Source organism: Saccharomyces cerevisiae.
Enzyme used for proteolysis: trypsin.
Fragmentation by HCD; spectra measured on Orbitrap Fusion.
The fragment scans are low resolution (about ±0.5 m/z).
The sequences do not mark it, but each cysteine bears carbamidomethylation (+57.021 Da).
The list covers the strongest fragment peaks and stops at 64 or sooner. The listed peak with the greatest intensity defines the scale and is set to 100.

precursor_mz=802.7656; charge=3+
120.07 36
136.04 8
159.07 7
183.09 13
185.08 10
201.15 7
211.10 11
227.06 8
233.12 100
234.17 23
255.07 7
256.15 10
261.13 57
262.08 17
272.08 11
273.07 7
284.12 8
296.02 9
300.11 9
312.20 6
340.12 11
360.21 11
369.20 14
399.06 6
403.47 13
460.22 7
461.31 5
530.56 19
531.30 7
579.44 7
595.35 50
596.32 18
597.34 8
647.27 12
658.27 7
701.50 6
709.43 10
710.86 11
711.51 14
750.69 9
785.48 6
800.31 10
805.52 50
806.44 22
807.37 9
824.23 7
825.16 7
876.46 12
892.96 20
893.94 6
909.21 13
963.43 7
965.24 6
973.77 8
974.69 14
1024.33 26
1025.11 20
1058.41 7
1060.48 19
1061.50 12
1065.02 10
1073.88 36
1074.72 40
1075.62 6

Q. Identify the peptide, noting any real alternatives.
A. FIVTEGIFHNSGDLAPLPELTK(+8)
How sure: 99%

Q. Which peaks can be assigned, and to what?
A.
- 120.07: Imm-F
- 185.08: y3++
- 233.12: a2+
- 256.15: y2+
- 261.13: b2+
- 360.21: b3+
- 369.20: y3+
- 403.47: y7++
- 595.35: y5+
- 596.32: y5+ iso1
- 647.27: b6+
- 709.43: b13++
- 750.69: y14++
- 805.52: y7+
- 806.44: y7+ iso1
- 876.46: y8+
- 909.21: y17++
- 973.77: y18++
- 1024.33: y19++
- 1073.88: y20++

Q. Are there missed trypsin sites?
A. The peptide contains none.

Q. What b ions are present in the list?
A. b2, b3, b6 and b13.

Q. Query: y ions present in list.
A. y2, y3, y5, y7, y8, y14, y17, y18, y19 and y20.